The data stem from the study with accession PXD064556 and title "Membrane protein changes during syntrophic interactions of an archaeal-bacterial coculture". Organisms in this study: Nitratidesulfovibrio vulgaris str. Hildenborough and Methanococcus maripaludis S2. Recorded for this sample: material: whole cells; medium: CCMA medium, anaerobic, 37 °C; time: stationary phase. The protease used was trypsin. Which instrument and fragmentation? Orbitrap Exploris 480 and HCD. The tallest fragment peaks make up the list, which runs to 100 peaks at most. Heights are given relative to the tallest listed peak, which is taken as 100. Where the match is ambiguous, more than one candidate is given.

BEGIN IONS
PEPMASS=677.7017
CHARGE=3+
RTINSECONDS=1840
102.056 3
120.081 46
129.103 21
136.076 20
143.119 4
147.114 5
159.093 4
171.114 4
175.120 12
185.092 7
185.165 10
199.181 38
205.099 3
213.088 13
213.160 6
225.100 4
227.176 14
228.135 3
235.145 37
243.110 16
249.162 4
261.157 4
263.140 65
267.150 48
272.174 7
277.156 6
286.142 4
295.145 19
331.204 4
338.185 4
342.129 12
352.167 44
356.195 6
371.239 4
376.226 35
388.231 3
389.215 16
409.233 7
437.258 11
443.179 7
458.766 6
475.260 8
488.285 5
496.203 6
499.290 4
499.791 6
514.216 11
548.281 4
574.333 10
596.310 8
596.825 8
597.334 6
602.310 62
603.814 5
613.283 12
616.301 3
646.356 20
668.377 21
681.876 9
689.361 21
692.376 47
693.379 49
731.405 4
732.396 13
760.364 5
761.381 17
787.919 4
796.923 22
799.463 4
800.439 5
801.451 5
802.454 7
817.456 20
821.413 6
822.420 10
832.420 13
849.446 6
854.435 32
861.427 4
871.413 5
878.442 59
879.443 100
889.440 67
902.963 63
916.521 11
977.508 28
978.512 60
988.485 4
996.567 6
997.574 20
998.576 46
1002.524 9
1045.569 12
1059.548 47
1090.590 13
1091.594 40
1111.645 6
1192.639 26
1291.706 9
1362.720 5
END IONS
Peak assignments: 175.12 -> y1 +R, 388.23 -> y4 +GGV, 475.26 -> y5 +S, 574.33 -> y6 +V, 689.36 -> y7 +D, 817.46 -> y8 +K, 409.23 -> y8^2+, 916.52 -> y9 +V, 458.77 -> y9^2+, 1045.57 -> y10 +E, 1192.64 -> y11 +F, 596.83 -> y11^2+, 1291.71 -> y12 +V, 646.36 -> y12^2+, 681.88 -> y13^2+ +A, 732.40 -> y14^2+ +T, 796.92 -> y15^2+ +E, 854.44 -> y16^2+ +D, 902.96 -> y17^2+ +P, 602.31 -> y17^3+, 227.18 -> b2 +IL, 787.92 -> y15-18^2+, 199.18 -> a2, 342.13 -> PDE internal, 443.18 -> PDET internal, 514.22 -> PDETA internal, 613.28 -> PDETAV internal, 102.06 -> immonium E, 120.08 -> immonium F
First choice: ILPDETAVFEVKDVSGGVR, 99%
PTMs: none
Monoisotopic mass: 2030.0684 Da
Matched intensity: 30%
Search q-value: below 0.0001
Likely co-fragmented peptide: FFGLGADGTVGANK (2+), giving 147.11 -> y1, 261.16 -> y2, 295.15 -> b2, 352.17 -> b3, 389.22 -> y4, 488.29 -> y5, 761.38 -> y8, 832.42 -> y9, 889.44 -> y10, 1002.52 -> y11, 1059.55 -> y12